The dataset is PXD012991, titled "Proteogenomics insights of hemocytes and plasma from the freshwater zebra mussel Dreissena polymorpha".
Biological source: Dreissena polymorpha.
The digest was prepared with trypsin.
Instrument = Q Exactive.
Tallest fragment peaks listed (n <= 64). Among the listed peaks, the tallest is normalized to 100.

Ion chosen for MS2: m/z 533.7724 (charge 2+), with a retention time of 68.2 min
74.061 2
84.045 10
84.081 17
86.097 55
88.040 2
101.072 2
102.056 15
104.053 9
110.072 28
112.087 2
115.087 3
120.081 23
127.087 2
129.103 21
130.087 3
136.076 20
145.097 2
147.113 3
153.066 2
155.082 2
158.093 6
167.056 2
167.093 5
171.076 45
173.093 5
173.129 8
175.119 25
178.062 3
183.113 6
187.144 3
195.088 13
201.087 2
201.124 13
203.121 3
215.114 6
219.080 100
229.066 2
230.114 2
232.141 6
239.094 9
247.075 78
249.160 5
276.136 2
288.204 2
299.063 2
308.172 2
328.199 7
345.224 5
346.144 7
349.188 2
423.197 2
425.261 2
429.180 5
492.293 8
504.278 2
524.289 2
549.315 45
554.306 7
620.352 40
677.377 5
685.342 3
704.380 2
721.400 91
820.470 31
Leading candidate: DMVTAGFLGR
Posterior probability: 99%
Modifications: none; Calculated monoisotopic mass: 1065.5277 Da; Precursor error: +2.4 ppm; Matched intensity: 71%; Cleavages seen: 8 of 9; Stretches of unproven order: D1-M2
Fragment matches:
74.061 2 immonium T
84.045 10 unknown
84.081 17 unknown
86.097 55 immonium L/I
88.040 2 a1
101.072 2 unknown
102.056 15 unknown
104.053 9 immonium M
110.072 28 unknown
112.087 2 immonium R-NH3
115.087 3 unknown
120.081 23 immonium F
127.087 2 unknown
129.103 21 unknown
130.087 3 unknown
136.076 20 unknown
145.097 2 internal TA-CO
147.113 3 unknown
153.066 2 unknown
155.082 2 internal TA-H2O
158.093 6 y1-NH3
167.056 2 unknown
167.093 5 unknown
171.076 45 unknown
173.093 5 internal TA
173.129 8 internal VT-CO
175.119 25 y1
178.062 3 unknown
183.113 6 internal VT-H2O
187.144 3 unknown
195.088 13 unknown
201.087 2 unknown
201.124 13 internal VT
203.121 3 unknown
215.114 6 y2-NH3
219.080 100 a2
229.066 2 b2-H2O
230.114 2 internal TAG
232.141 6 y2
239.094 9 unknown
247.075 78 b2
249.160 5 unknown
276.136 2 internal AGF
288.204 2 unknown
299.063 2 unknown
308.172 2 unknown
328.199 7 y3-NH3
345.224 5 y3
346.144 7 b3
349.188 2 unknown
423.197 2 unknown
425.261 2 unknown
429.180 5 b4-H2O
492.293 8 y4
504.278 2 unknown
524.289 2 unknown
549.315 45 y5
554.306 7 unknown
620.352 40 y6
677.377 5 unknown
685.342 3 unknown
704.380 2 y7-NH3
721.400 91 y7
820.470 31 y8